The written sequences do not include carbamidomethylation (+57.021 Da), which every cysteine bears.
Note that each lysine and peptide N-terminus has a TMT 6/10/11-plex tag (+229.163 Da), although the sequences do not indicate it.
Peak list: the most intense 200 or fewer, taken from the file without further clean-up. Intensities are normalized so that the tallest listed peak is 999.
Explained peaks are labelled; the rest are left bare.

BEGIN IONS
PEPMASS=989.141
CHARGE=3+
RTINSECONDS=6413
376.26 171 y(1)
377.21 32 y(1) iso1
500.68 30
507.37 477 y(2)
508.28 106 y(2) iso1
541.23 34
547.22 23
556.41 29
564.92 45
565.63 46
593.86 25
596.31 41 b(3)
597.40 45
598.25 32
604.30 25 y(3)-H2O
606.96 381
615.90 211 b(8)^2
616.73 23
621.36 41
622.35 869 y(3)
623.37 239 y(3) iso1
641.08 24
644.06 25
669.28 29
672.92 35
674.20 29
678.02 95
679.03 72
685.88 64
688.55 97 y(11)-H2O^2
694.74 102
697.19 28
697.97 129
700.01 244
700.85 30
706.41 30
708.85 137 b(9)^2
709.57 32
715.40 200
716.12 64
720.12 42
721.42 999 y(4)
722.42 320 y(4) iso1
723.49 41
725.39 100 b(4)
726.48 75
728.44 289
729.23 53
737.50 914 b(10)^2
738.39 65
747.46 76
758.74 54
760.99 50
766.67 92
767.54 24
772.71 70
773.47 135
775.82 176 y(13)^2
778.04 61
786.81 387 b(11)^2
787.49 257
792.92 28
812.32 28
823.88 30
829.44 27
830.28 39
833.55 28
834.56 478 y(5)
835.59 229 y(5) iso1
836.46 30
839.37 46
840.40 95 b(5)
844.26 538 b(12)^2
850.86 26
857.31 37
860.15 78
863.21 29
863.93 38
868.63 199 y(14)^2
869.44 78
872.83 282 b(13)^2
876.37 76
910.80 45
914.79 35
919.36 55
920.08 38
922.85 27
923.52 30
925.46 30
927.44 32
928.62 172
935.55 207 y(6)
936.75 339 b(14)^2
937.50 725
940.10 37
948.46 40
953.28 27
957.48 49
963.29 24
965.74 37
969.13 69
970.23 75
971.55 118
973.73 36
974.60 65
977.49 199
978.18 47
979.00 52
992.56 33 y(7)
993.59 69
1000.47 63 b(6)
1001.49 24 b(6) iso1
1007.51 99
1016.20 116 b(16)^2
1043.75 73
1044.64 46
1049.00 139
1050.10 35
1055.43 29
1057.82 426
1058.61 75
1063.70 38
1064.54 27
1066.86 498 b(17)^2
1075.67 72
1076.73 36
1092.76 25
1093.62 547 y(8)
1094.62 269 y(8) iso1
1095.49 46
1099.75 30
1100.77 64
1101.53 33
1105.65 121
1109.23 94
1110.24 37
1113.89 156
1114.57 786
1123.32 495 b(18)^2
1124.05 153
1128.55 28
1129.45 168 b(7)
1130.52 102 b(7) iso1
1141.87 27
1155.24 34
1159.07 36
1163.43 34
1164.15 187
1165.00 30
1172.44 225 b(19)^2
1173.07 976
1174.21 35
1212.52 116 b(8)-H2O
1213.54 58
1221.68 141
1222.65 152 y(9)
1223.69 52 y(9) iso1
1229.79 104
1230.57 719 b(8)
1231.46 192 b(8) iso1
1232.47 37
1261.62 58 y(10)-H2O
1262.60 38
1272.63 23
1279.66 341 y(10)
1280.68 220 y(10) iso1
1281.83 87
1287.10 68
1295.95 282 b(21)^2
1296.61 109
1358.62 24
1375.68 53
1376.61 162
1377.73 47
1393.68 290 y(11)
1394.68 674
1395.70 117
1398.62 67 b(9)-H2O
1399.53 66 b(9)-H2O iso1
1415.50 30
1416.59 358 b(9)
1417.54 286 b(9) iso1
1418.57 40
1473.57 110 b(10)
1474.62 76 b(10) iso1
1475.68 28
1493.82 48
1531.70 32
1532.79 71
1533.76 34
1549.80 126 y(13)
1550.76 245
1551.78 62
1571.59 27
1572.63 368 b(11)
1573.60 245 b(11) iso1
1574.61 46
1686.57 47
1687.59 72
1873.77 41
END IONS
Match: HTQEN[Deamidated]CETWGVNGETGTLVDMK 80%; alternatively HTQ[Deamidated]ENCETWGVNGETGTLVDMK 15%
Organism: Homo sapiens

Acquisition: Taxon: Homo sapiens. Recorded for this sample: run type: fraction series; strain: Jurkat; material: cells; health: T-cell acute lymphoblastic leukemia cell line; time: 4 hours; tmt channels: vehicle (DMSO) x3, ALV1 1 µM, ALV2 1 µM; fraction: 5. Digestion of the proteins employed trypsin. Measured on Orbitrap Fusion Lumos (CID). The fragment scans are low resolution (about ±0.5 m/z).